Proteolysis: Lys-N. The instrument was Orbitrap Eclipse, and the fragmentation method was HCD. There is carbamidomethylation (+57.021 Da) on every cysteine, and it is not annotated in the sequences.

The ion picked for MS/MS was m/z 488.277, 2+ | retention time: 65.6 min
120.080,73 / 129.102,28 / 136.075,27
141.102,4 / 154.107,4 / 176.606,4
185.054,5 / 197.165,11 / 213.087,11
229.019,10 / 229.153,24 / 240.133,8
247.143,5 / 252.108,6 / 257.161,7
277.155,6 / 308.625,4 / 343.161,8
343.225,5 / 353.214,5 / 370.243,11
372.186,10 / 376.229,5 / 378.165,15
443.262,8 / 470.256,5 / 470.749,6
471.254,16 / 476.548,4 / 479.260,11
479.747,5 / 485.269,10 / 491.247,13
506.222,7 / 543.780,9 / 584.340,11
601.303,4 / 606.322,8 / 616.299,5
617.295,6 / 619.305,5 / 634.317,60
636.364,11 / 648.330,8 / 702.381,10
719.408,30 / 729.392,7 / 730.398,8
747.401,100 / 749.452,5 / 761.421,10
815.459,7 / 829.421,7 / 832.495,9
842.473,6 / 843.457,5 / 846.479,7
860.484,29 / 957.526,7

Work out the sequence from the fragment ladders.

For precursor m/z 488.277 and charge 2+: neutral mass 974.539 Da.

b series | from N-terminus | start H+ (1.007):
b2 257.161: +256.154 = a mass that would fit K + Q
b3 372.186: +115.025 = D
b4 471.254: +99.068 = V
b5 634.317: +163.063 = Y
b6 747.401: +113.084 = L/I
b7 860.484: +113.083 = L/I
Beyond the last b ion, up to the whole peptide (MH+, less water): 97.05 = P

Putting the steps together: [256.154 Da]DVYLLP. This is not a full sequence. Any L could be I.

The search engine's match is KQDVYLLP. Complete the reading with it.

256.154: KQ, 256.154 by calculation
Calculated mass 974.544 Da; observed 974.539 Da.

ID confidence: confident, 99%
Explained peaks: 136.075 imm Y | 229.153 y2 | 240.133 b2-17 | 257.161 b2 | 277.155 int. YL | 343.161 int. QDV | 372.186 b3 | 378.165 int. DVY | 443.262 a4 | 471.254 b4 | 491.247 int. DVYL | 506.222 int. QDVY | 606.322 a5 | 617.295 b5-17 | 634.317 b5 | 719.408 a6 | 729.392 b6-18 | 747.401 b6 | 832.495 a7 | 842.473 b7-18 | 843.457 b7-17 | 860.484 b7